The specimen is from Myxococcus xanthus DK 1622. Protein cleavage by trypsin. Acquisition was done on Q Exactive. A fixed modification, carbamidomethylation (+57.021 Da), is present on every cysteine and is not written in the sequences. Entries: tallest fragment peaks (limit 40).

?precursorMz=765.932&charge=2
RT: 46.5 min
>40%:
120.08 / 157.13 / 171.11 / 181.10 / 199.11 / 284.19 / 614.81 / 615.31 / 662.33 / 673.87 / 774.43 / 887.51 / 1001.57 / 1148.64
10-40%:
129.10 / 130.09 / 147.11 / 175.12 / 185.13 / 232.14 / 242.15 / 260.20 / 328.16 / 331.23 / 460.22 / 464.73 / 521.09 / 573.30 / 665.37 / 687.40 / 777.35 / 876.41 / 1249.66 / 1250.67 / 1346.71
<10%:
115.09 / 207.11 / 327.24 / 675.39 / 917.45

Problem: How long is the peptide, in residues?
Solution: Length: 14 residues.

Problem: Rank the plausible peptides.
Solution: LAPTFNISEQVALK
Posterior probability: 99%
Runners-up: n/a

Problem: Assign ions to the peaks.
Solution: imm F 120.08; y1-H2O 129.10; y1-NH3 130.09; y1 147.11; a2 157.13; internal VA 171.11; internal PT-H2O 181.10; b2 185.13; internal PT 199.11; y2 260.20; y3 331.23; internal PTFN 460.22; internal PTFNI 573.30; y12-NH3(2+) 665.37; y12(2+) 673.87; y6 687.40; y7 774.43; y8 887.51; y9 1001.57; y10 1148.64; y12 1346.71